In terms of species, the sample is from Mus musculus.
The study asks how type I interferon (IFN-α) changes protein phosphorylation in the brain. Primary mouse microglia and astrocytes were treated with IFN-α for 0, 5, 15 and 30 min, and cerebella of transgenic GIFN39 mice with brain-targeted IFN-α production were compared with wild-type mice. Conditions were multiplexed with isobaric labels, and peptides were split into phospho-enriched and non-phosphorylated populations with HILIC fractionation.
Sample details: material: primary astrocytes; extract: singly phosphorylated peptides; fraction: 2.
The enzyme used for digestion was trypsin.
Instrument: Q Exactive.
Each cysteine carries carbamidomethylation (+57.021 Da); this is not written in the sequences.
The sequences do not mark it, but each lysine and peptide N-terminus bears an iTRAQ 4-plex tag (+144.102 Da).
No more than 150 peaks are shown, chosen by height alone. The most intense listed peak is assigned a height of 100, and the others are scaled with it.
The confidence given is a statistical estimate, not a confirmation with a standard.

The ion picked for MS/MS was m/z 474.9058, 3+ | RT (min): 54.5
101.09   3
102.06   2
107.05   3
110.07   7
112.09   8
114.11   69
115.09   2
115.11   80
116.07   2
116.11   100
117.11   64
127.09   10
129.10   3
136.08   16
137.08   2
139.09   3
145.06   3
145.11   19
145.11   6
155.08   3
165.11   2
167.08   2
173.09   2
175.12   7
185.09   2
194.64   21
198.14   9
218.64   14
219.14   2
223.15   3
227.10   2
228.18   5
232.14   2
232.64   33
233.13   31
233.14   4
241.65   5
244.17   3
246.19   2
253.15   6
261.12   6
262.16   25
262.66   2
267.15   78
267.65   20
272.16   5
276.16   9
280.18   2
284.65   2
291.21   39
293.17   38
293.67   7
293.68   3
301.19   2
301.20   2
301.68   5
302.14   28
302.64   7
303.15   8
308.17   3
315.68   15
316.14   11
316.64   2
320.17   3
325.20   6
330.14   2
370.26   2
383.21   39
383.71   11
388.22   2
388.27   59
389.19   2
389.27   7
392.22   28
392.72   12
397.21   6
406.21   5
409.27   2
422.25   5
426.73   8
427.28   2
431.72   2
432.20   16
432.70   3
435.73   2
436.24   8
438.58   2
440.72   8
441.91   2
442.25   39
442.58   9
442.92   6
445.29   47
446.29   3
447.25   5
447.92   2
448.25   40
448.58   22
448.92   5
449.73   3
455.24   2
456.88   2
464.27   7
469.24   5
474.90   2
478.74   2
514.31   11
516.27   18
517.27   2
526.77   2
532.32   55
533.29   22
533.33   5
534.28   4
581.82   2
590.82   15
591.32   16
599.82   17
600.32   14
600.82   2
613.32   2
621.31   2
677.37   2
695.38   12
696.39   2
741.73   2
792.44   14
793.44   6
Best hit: YRS(+79.97)PYSGPK
Assignment confidence: 99%
PTMs: phosphorylation on S3; Chemical formula: C56[13C]6H96N15[15N]2O19P; Monoisotopic mass: 1421.6948 Da; Mass error: +0.5 ppm; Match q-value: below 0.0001; Source protein: RNA-binding protein 39 (Rbm39, Q8VH51); Order not shown by the fragments: none
Interpreted peaks:
112.09: imm R-NH3
114.11: tag reporter
115.11: tag reporter
116.11: tag reporter
117.11: tag reporter
127.09: internal-GP-CO
136.08: imm Y
137.08: imm Y 13C
145.06: internal-SG
145.11: cleaved tag
155.08: internal-GP
194.64: y2(2+)
223.15: y3(2+)
232.64: b2(2+)
233.13: internal-PY-CO
233.14: b2(2+) 13C
261.12: internal-PY
267.15: b3-H3PO4(2+)
267.65: b3-H3PO4(2+) 13C
280.18: a1
291.21: y1
308.17: b1
315.68: b4-H3PO4(2+)
316.14: b3(2+)
316.64: b3(2+) 13C
370.26: y2-H2O
388.27: y2
389.27: y2 13C
397.21: b5-H3PO4(2+)
427.28: y3-H2O
440.72: b6-H3PO4(2+)
442.25: p-H3PO4(3+)
442.58: p-H3PO4(3+) 13C
442.92: p-H3PO4(3+) 13C2
445.29: y3
446.29: y3 13C
447.25: b2-NH3
464.27: b2
474.90: p(3+)
514.31: y4-H2O
532.32: y4
533.29: b3-H3PO4
533.33: y4 13C
677.37: y5-H2O
695.38: y5
696.39: y5 13C
792.44: y6
793.44: y6 13C